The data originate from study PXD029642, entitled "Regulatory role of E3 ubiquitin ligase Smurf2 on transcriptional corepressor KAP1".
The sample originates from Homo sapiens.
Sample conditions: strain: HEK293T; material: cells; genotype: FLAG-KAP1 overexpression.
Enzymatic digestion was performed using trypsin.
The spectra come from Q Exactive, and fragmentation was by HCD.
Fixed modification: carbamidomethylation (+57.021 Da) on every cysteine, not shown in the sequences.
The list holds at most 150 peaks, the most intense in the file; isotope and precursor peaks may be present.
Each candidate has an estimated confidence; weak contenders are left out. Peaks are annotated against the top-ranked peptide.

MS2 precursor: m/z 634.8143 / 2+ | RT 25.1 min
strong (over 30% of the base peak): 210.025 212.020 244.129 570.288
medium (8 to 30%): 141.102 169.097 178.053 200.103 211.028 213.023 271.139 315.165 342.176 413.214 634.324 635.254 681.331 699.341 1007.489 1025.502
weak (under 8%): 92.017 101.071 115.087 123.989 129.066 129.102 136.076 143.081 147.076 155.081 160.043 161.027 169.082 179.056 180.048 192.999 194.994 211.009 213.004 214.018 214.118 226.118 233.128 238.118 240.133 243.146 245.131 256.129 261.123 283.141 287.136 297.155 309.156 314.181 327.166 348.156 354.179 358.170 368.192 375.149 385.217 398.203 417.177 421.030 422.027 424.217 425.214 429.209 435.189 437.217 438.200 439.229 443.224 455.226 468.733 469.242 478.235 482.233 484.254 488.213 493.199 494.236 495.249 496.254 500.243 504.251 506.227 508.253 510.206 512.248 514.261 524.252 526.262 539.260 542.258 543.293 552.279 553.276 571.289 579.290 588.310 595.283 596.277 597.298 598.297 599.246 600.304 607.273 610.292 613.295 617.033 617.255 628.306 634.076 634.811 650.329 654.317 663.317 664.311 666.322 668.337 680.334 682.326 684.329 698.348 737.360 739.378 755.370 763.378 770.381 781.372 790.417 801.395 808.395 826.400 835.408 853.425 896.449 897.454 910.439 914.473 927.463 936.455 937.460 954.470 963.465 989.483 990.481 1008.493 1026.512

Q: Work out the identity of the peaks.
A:
  147.076 y2 +AG
  244.129 y3 +P
  315.165 y4 +A
  570.288 y7 +PGT
  698.348 y8 +Q
  755.370 y9 +G
  129.066 b2 +GA
  200.103 b3 +A
  271.139 b4 +A
  342.176 b5 +A
  413.214 b6 +A
  514.261 b7 +T
  699.341 b9 +GQ
  954.470 b12 +PGT
  1025.502 b13 +A
  226.118 y3-H2O
  297.155 y4-H2O
  398.203 y5-H2O
  455.226 y6-H2O
  552.279 y7-H2O
  680.334 y8-H2O
  737.360 y9-H2O
  496.254 b7-H2O
  681.331 b9-H2O
  835.408 b11-H2O
  936.455 b12-H2O
  1007.489 b13-H2O
  101.071 a2
  243.146 a4
  314.181 a5
  385.217 a6
  634.811 precursor^2
  115.087 int. AA-CO
  141.102 int. AP-CO
  143.081 int. AA
  155.081 int. PG
  169.097 int. AP
  214.118 int. AAA
  238.118 int. PGT-H2O
  240.133 int. APA
  256.129 int. PGT
  283.141 int. GQP
  287.136 int. TGQ
  327.166 int. PGTA
  358.170 int. ATGQ
  424.217 int. PGTAP
  245.131 y3 13C
  571.289 y7 13C
  937.460 b12-H2O 13C
  1008.493 b13-H2O 13C
  1026.512 b13 13C

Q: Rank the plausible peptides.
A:
- GAAAAATGQPGTAPAG, almost certain

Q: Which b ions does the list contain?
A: b2, b3, b4, b5, b6, b7, b9, b12 and b13.

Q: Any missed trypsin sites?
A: The peptide contains none.